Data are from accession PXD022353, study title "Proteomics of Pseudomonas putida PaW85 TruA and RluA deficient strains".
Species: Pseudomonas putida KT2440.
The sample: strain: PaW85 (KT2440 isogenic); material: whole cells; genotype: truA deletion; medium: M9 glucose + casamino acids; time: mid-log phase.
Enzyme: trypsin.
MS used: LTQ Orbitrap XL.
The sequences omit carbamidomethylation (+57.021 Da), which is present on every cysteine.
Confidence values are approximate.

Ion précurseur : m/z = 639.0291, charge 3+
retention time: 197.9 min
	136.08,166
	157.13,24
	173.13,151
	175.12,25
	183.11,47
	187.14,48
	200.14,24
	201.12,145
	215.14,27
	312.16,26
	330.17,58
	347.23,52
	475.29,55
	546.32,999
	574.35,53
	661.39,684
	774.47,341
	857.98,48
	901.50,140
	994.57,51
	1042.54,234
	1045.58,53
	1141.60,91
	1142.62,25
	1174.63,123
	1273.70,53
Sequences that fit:
1) LSELAKVEGDVISVQSLK, 0.98
Bonds covered: 12 of 17; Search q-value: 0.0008; Protein's organism: Pseudomonas putida; Order not fixed by the main ion series: L4-K6, G9-D10, S16-K18
Fragment assignments:
a2	173.13
b2-H2O	183.11
AK internal	200.14
b2	201.12
b3-H2O	312.16
b3	330.17
y3	347.23
y4	475.29
y5	574.35
y6	661.39
y7	774.47
y16++	857.98
y17++	901.50
b10	1042.54
y10	1045.58
b11	1141.60
y11	1174.63
y12	1273.70